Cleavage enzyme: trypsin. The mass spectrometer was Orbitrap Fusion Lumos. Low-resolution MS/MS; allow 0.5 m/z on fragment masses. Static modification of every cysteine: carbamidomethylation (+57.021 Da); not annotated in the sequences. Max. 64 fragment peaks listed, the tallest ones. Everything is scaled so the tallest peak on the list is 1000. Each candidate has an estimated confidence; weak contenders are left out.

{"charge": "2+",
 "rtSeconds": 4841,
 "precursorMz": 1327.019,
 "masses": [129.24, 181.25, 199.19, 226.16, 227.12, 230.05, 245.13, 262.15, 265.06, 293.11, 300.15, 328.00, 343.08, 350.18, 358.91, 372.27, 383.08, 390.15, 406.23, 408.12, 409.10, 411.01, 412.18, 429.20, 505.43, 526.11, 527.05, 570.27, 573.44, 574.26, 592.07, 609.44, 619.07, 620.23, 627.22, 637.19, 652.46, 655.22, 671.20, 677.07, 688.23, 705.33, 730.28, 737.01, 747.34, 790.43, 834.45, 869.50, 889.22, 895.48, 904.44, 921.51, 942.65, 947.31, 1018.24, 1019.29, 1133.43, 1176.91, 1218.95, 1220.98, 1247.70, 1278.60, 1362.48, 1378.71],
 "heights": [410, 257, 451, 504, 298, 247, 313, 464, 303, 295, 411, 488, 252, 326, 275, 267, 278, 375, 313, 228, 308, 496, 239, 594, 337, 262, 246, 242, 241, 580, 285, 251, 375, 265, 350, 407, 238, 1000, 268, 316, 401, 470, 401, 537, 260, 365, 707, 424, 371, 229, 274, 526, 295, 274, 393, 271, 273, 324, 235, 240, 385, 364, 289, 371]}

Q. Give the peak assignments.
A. 129.24 is y1-H2O, 199.19 is a2, 262.15 is y2, 372.27 is y3-H2O, 390.15 is y3, 505.43 is y4, 526.11 is b5-H3PO4, 655.22 is b6-H3PO4, 747.34 is y13^2, 834.45 is y7, 869.50 is y15^2, 904.44 is y8-NH3, 921.51 is y8, 947.31 is b8-H3PO4, 1133.43 is y10-NH3, 1378.71 is y12

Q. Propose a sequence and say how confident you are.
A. LLS[Phospho]DDEYEDDNNNDSTNNDKDK - fairly confident, 85% or LLSDDEY[Phospho]EDDNNNDSTNNDKDK - doubtful, 15%

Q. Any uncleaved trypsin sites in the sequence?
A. Uncut after K20; total 1.

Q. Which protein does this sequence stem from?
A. RNA polymerase II transcriptional coactivator SUB1 (SUB1, P54000), residues 117 to 138.

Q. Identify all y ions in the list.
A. y2, y3, y4, y7, y8, y12, y13 and y15.